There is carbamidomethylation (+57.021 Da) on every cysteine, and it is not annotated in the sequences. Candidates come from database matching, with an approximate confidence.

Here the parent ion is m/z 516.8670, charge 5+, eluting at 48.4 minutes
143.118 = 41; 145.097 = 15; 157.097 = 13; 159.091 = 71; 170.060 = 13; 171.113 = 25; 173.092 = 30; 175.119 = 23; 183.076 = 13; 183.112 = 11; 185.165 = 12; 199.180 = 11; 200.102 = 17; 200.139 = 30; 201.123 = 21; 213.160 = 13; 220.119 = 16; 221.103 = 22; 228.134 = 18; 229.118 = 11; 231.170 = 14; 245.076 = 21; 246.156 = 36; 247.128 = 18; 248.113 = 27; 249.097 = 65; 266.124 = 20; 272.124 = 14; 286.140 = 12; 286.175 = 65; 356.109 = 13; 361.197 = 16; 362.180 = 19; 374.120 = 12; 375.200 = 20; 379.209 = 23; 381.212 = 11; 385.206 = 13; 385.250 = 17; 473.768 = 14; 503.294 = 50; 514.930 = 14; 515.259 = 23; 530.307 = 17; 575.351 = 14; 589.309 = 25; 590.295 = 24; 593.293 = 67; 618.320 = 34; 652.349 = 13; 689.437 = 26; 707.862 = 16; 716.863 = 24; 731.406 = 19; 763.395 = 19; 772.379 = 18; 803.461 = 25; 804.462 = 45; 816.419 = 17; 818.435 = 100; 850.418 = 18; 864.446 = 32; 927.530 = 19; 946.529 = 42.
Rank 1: QHILDWGVAQEDELKSIDKEAR
Confidence: firm
Modifications: none | Calculated mass: 2579.2980 Da | Mass error: +0.2 ppm | Share of listed intensity explained: 61% | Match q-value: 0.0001 | Protein: Pyruvate dehydrogenase E1 component subunit alpha (MMYC01_201181, A0A175WGA1) | Residues whose order the peaks leave open: Q1-H2, L4-G7, A9-Q10, D12-E13
Interpreted peaks:
143.118  int VA-CO
157.097  int GV
159.091  imm W
171.113  int VA
175.119  y1+
183.112  int SI-H2O
200.102  int AQ
201.123  int SI
228.134  int GVA
229.118  int LD
245.076  int ED
246.156  y2+
248.113  b2-H2O+
249.097  b2-NH3+
266.124  b2+
356.109  int EDE-H2O
361.197  b3-H2O+
362.180  b3-NH3+
374.120  int EDE
375.200  y3+
379.209  b3+
473.768  y8++
503.294  y4+
530.307  y9++
589.309  b5-H2O+
590.295  b5-NH3+
618.320  y5+
652.349  y11++
707.862  y12-H2O++
716.863  y12++
731.406  y6+
772.379  y13-NH3++
816.419  y14++
818.435  y7+
850.418  b7+
946.529  y8+

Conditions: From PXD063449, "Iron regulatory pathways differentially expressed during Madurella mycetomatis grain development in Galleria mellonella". The specimen is from Madurella mycetomatis. Digestion enzyme: trypsin. Peptides were fragmented with HCD and the spectra were recorded on Q Exactive.